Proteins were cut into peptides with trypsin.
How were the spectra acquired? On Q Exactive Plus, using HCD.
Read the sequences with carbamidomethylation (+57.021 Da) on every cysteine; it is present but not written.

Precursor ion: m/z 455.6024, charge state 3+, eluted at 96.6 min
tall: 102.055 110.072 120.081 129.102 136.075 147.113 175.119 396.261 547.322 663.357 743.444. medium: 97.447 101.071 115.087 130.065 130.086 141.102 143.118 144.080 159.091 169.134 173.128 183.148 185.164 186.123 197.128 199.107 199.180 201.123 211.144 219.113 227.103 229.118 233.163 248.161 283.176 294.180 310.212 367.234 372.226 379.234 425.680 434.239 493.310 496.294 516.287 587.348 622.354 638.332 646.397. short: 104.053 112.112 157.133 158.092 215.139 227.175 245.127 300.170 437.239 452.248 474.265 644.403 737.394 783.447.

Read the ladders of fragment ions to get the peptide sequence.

The precursor ion at m/z 455.6024 carries charge 3+, so its neutral mass is 1363.785 Da.

y-ion series, C-terminus onward, starting at 19.018 (water plus a proton):
y1 147.113: +128.095 = K
y2 248.161: +101.048 = T
y3 434.239: +186.078 = W
y4 547.322: +113.083 = L/I
y5 646.397: +99.075 = V
y6 743.444: +97.047 = P
Whole peptide (MH+) minus the last y ion: 621.35 = residues left unassigned

b series (read from the N-terminus; start 1.007, a proton):
b2 186.123: +185.116 = tentatively G + K, order unknown
b3 283.176: +97.053 = P
b4 396.261: +113.085 = L/I
b5 493.310: +97.049 = P
b6 622.354: +129.044 = E

That gives <gap 185.116>PLPEPVLWTK; these steps do not settle the rest. I and L are not distinguished.

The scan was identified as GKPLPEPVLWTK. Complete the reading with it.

185.116 Da is GK, whose residues add up to 185.116.
Its calculated mass is 1363.786 Da, and the precursor gives 1363.785.

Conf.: 99%
Marked peaks:
ion	m/z
y1-H2O+	129.10
y6+	743.44
y1+	147.11
y4+	547.32
b4+	396.26
immonium E	102.06
y1-NH3+	130.09
y2+	248.16
y3+	434.24
b2+	186.12
b4-NH3+	379.23
immonium W	159.09
b3+	283.18
int PVL	310.21
y5+	646.40
b6+	622.35
y6++	372.23
b5+	493.31
int PVLW	496.29
int PLPE	437.24